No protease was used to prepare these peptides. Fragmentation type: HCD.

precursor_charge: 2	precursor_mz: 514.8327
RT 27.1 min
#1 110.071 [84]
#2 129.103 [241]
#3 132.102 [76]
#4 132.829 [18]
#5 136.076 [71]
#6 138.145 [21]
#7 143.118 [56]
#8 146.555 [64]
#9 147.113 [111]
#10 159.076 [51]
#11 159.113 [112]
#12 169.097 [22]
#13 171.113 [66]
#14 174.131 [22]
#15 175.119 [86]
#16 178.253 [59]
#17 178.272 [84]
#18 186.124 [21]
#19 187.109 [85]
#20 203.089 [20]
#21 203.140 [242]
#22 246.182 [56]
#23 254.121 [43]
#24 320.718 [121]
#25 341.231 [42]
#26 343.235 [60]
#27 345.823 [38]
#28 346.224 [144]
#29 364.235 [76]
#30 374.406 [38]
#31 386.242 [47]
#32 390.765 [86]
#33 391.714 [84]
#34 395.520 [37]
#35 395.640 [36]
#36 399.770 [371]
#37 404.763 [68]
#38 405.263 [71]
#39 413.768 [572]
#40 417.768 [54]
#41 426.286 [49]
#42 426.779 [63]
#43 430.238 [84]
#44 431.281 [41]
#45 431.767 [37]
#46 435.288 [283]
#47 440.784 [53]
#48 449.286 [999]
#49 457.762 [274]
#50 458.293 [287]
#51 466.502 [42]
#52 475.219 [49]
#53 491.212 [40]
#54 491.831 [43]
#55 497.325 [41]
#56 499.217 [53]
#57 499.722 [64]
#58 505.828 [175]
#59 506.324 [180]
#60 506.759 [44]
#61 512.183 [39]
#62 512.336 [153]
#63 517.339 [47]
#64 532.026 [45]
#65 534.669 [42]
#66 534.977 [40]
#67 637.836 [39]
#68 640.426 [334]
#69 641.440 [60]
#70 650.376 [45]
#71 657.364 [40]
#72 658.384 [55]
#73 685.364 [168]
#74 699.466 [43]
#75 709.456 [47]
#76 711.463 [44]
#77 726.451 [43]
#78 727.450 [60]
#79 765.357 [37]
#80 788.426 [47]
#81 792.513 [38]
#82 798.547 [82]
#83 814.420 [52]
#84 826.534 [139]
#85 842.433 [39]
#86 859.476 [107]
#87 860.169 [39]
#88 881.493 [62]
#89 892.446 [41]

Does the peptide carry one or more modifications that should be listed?
None.

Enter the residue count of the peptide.
Residues: 9.

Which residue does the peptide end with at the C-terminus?
That is leucine or isoleucine (L/I).

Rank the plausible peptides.
NRKIKSVAL, fairly confident, 95%

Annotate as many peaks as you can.
y1 +L = 132.102; y2 +A = 203.140; y5 +KSV = 517.339; b4 = 512.336; b5 +K = 640.426; b5++ = 320.718; b6 +S = 727.450; b6++ = 364.235; b7 +V = 826.534; b7++ = 413.768; b8++ +A = 449.286; b2-NH3 = 254.121; b6-H2O = 709.456; b7-H2O++ = 404.763; a6 = 699.466; precursor-H2O++ = 505.828; precursor-NH3++ = 506.324; internal-KSVA = 386.242; b7-H2O++ isotope = 405.263

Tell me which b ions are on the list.
b4, b5, b6, b7 and b8.

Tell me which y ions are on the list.
y1, y2 and y5.

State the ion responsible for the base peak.
m/z 449.286 is labelled b8++, which refers to the first 8 residues (NRKIKSVA), charge 2+.

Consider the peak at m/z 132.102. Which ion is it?
The ion observed at m/z 132.102 is y1. It represents the last residue (L), charge 1+.